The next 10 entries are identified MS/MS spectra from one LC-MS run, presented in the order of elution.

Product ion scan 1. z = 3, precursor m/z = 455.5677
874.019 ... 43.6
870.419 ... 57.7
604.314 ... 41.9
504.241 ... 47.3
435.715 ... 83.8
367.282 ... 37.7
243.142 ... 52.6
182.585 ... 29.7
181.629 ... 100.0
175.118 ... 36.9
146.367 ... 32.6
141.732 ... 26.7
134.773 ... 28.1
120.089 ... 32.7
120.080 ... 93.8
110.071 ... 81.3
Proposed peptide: IPFHHEMAQVR
Est. probability: 0.90
Labelled peaks: 110.071 is Imm-H | 120.080 is Imm-F | 175.118 is y1 | 435.715 is y7++ | 504.241 is y8++ | 604.314 is y5 | 870.419 is y7

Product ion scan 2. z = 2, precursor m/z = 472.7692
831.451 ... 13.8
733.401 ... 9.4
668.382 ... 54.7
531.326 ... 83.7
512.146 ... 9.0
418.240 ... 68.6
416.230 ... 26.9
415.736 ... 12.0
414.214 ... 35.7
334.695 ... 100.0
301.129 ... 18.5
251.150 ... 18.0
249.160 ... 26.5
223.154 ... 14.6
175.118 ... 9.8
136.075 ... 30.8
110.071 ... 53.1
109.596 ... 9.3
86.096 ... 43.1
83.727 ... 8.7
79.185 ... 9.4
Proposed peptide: IYHLGVSR
Est. probability: 0.99
Labelled peaks: 86.096 is Imm-L/I | 110.071 is Imm-H | 136.075 is Imm-Y | 175.118 is y1 | 223.154 is internal-HL-CO | 249.160 is a2 | 251.150 is internal-HL | 301.129 is internal-YH | 334.695 is y6++ | 414.214 is b3 | 416.230 is y7++ | 418.240 is y4 | 531.326 is y5 | 668.382 is y6 | 831.451 is y7

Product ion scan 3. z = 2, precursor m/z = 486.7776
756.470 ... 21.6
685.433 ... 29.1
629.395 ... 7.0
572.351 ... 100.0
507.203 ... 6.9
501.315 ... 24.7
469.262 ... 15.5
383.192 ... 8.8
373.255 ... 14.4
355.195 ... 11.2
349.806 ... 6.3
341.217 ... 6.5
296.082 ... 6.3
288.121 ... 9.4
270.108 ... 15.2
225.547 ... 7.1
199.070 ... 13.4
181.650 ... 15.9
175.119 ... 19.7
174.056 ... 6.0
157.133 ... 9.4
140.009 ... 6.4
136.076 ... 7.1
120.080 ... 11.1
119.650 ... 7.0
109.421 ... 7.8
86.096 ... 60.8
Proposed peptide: ESAIAQVVR
Est. probability: 0.99
Labelled peaks: 86.096 is Imm-L/I | 175.119 is y1 | 199.070 is b2-H2O | 270.108 is b3-H2O | 288.121 is b3 | 373.255 is y3 | 383.192 is b4-H2O | 501.315 is y4 | 572.351 is y5 | 685.433 is y6 | 756.470 is y7

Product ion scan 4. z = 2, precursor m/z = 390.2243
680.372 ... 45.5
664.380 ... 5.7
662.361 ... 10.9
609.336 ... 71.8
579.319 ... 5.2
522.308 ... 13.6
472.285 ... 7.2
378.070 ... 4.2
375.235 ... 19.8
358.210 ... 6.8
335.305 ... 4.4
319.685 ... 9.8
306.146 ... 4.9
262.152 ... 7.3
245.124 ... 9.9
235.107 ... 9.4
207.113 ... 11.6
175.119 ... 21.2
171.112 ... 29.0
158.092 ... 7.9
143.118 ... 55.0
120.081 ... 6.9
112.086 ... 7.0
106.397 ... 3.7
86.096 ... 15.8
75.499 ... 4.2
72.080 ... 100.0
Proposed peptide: VASFLSR
Est. probability: 0.99
Labelled peaks: 72.080 is Imm-V | 86.096 is Imm-L/I | 112.086 is Imm-R-NH3 | 120.081 is Imm-F | 143.118 is a2 | 158.092 is y1-NH3 | 171.112 is b2 | 175.119 is y1 | 207.113 is internal-SF-CO | 235.107 is internal-SF | 245.124 is y2-NH3 | 262.152 is y2 | 306.146 is internal-ASF | 358.210 is y3-NH3 | 375.235 is y3 | 522.308 is y4 | 609.336 is y5 | 662.361 is y6-H2O | 680.372 is y6

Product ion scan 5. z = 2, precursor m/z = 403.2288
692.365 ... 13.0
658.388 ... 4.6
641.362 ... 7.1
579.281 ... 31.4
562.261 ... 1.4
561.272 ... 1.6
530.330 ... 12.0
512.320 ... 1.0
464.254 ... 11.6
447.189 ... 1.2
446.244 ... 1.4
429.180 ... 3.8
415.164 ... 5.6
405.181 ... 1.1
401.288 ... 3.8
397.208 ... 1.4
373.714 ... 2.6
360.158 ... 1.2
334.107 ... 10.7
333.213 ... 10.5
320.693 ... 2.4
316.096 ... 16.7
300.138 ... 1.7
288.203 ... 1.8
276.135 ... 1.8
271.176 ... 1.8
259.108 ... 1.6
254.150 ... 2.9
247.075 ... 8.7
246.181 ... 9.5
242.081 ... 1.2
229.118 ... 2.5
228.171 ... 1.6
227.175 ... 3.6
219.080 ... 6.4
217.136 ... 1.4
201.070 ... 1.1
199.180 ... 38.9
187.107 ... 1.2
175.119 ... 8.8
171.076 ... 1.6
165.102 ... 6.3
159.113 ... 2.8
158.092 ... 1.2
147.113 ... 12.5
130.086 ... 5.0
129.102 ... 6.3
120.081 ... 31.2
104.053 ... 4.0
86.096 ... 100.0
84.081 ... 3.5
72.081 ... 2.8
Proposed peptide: LIDMSVK
Est. probability: 0.99
Labelled peaks: 72.081 is Imm-V | 84.081 is Imm-K-NH3 | 86.096 is Imm-L/I | 104.053 is Imm-M | 129.102 is y1-H2O | 130.086 is y1-NH3 | 147.113 is y1 | 159.113 is internal-SV-CO | 187.107 is internal-SV | 199.180 is a2 | 201.070 is internal-MS-H2O | 219.080 is internal-MS | 227.175 is b2 | 228.171 is y2-H2O | 229.118 is internal-ID | 246.181 is y2 | 247.075 is internal-DM | 316.096 is internal-DMS-H2O | 333.213 is y3 | 334.107 is internal-DMS | 360.158 is internal-IDM | 446.244 is y4-H2O | 447.189 is internal-IDMS | 464.254 is y4 | 561.272 is y5-H2O | 579.281 is y5 | 692.365 is y6

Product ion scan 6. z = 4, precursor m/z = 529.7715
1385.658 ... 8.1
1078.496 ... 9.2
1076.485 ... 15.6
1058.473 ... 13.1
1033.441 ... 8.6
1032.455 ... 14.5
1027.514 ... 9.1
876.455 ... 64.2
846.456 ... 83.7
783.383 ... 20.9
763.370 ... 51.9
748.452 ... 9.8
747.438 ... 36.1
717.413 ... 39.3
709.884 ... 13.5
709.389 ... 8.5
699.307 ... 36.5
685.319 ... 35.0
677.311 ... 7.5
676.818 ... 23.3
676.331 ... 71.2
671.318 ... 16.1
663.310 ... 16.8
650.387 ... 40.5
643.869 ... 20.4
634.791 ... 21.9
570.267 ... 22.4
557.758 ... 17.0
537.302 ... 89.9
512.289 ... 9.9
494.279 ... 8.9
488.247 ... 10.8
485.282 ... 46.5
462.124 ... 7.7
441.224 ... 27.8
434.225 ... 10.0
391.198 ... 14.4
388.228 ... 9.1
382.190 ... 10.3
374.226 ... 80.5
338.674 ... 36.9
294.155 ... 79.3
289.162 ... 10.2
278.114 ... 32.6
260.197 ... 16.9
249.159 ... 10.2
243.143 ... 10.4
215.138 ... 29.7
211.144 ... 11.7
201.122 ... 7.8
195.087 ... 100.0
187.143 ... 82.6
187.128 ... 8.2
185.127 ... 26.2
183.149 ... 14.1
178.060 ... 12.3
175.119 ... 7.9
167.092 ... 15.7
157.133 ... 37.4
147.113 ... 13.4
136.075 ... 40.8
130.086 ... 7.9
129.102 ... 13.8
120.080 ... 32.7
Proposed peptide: GHVFEEMQRPGTPLYNIK
Est. probability: 0.99
Labelled peaks: 120.080 is Imm-F | 129.102 is y1-H2O | 130.086 is y1-NH3 | 136.075 is Imm-Y | 147.113 is y1 | 167.092 is a2 | 183.149 is internal-PL-CO | 195.087 is b2 | 211.144 is internal-PL | 260.197 is y2 | 278.114 is internal-YN | 294.155 is b3 | 374.226 is y6++ | 391.198 is internal-LYN | 441.224 is b4 | 488.247 is internal-PLYN | 537.302 is y4 | 557.758 is b9++ | 570.267 is b5 | 634.791 is b11++ | 643.869 is y11++ | 650.387 is y5 | 671.318 is a6 | 685.319 is b12++ | 699.307 is b6 | 709.389 is y12++ | 747.438 is y6

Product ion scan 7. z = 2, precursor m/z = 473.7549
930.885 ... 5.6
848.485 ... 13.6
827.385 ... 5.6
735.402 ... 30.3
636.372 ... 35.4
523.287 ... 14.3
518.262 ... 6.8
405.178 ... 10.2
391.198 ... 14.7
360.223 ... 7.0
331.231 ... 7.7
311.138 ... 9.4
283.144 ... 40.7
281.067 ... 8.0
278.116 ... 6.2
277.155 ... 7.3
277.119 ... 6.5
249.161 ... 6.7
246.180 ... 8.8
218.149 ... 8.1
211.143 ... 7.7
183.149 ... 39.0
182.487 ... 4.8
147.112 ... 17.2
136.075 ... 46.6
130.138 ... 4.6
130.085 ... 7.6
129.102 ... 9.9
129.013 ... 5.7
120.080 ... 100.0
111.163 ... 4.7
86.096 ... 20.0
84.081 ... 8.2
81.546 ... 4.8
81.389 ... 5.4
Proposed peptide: FYLYNVK
Est. probability: 0.99
Labelled peaks: 84.081 is Imm-K-NH3 | 86.096 is Imm-L/I | 120.080 is Imm-F | 129.102 is y1-H2O | 130.085 is y1-NH3 | 136.075 is Imm-Y | 147.112 is y1 | 246.180 is y2 | 249.161 is internal-YL-CO | 277.155 is internal-YL | 283.144 is a2 | 311.138 is b2 | 360.223 is y3 | 391.198 is internal-LYN | 523.287 is y4 | 636.372 is y5

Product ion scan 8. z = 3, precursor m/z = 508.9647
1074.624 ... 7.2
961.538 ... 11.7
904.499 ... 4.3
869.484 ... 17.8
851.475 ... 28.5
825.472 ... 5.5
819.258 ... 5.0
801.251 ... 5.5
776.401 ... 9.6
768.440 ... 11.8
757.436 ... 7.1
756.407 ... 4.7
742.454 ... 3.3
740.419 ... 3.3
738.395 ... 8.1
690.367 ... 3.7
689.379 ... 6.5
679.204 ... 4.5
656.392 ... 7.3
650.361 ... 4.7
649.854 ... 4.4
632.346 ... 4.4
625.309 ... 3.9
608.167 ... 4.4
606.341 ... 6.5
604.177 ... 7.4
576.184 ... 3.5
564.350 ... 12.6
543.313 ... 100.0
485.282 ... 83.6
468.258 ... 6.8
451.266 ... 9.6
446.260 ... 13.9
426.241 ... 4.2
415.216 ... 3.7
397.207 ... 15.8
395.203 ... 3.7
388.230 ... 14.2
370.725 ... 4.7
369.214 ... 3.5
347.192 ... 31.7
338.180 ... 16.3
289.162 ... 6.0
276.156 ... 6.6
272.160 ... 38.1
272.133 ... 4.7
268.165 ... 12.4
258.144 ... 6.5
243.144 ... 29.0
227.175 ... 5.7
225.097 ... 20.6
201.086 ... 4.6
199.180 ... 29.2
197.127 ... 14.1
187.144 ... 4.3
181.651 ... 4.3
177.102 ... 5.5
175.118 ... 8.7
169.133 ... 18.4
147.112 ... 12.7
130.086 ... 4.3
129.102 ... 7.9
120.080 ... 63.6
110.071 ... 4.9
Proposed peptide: LISHLGFTLPVAEK
Est. probability: 0.99
Labelled peaks: 110.071 is Imm-H | 120.080 is Imm-F | 129.102 is y1-H2O | 130.086 is y1-NH3 | 147.112 is y1 | 169.133 is internal-PV-CO | 197.127 is internal-PV | 199.180 is a2 | 201.086 is internal-AE | 225.097 is internal-SH | 227.175 is b2 | 258.144 is y2-H2O | 268.165 is internal-PVA | 272.160 is y5++ | 276.156 is y2 | 338.180 is internal-ISH | 347.192 is y3 | 395.203 is internal-SHLG | 397.207 is internal-PVAE | 426.241 is b8-H2O++ | 446.260 is y4 | 451.266 is b4 | 543.313 is y5 | 564.350 is b5 | 606.341 is y11++ | 649.854 is y12++ | 650.361 is y12++ iso1 | 656.392 is y6 | 740.419 is y7-NH3 | 757.436 is y7 | 768.440 is b7 | 851.475 is b8-H2O | 869.484 is b8 | 961.538 is y9 | 1074.624 is y10

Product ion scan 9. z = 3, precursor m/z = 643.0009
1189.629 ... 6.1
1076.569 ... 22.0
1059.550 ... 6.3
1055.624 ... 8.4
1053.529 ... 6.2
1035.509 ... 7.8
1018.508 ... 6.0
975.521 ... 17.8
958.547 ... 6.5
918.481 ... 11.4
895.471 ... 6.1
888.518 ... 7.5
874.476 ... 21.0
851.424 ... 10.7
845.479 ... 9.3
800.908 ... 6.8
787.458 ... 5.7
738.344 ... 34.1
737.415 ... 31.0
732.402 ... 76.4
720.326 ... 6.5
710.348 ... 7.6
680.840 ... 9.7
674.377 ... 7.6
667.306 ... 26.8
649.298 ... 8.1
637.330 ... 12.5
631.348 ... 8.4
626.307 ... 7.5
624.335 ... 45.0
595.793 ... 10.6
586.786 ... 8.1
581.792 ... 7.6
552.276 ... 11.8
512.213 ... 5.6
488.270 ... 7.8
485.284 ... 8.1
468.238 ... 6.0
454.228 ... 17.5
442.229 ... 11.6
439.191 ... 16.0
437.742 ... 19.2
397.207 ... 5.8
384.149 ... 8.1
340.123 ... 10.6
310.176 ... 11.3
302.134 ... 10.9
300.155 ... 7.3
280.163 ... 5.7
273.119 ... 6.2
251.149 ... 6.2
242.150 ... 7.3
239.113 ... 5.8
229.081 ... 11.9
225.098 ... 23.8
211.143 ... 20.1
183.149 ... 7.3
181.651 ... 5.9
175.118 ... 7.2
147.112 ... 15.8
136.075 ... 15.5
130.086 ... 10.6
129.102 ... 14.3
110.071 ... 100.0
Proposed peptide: HSDVLDAITTHLGIGSYK
Est. probability: 0.99
Labelled peaks: 110.071 is Imm-H | 129.102 is y1-H2O | 130.086 is y1-NH3 | 136.075 is Imm-Y | 147.112 is y1 | 225.098 is b2 | 239.113 is internal-TH | 251.149 is internal-HL | 300.155 is internal-LDA | 302.134 is internal-SDV | 310.176 is y2 | 340.123 is b3 | 397.207 is y3 | 437.742 is y8++ | 439.191 is b4 | 454.228 is y4 | 488.270 is y9++ | 552.276 is b5 | 586.786 is b11-H2O++ | 595.793 is b11++ | 624.335 is y6 | 637.330 is parent-NH3+++ | 649.298 is b6-H2O | 667.306 is b6 | 680.840 is b13++ | 710.348 is a7 | 720.326 is b7-H2O | 737.415 is y7 | 738.344 is b7 | 851.424 is b8 | 874.476 is y8 | 895.471 is y17++ | 975.521 is y9 | 1035.509 is b10-H2O | 1053.529 is b10 | 1059.550 is y10-NH3 | 1076.569 is y10

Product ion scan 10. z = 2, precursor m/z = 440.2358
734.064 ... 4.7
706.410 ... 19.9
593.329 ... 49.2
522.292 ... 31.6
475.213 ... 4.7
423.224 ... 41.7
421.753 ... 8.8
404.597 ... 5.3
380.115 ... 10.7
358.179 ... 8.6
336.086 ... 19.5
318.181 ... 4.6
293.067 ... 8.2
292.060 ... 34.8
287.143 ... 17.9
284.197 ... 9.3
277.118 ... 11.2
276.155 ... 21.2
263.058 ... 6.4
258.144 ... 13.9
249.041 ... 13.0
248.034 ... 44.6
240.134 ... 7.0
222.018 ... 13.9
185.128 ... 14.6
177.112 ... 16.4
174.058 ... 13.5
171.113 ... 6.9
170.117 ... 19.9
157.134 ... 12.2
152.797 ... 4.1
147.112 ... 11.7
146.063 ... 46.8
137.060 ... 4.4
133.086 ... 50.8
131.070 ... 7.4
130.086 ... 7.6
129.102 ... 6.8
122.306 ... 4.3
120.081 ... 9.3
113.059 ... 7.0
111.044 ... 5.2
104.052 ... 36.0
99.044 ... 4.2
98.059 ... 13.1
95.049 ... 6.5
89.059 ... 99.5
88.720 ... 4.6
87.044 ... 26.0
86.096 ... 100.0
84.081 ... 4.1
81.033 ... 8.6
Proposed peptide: (ac)-MLAVFEK
Est. probability: 0.99
Labelled peaks: 84.081 is Imm-K-NH3 | 86.096 is Imm-L/I | 104.052 is Imm-M | 120.081 is Imm-F | 129.102 is y1-H2O | 130.086 is y1-NH3 | 146.063 is a1 | 147.112 is y1 | 157.134 is internal-LA-CO | 171.113 is internal-AV | 174.058 is b1 | 185.128 is internal-LA | 258.144 is y2-H2O | 276.155 is y2 | 277.118 is internal-FE | 284.197 is internal-LAV | 287.143 is b2 | 318.181 is internal-AVF | 358.179 is b3 | 423.224 is y3 | 522.292 is y4 | 593.329 is y5 | 706.410 is y6

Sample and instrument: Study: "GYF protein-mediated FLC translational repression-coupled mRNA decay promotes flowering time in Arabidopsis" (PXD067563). The sample was taken from Arabidopsis thaliana. Sample conditions: material: seedlings; time: 1 week old; genotype: wild type; treatment: GFP-Trap pull-down; extract: GFP-Trap immunoprecipitate, on-bead digest. For digestion, trypsin was used. The peptide ions were fragmented by HCD; the mass spectrometer was Orbitrap Eclipse.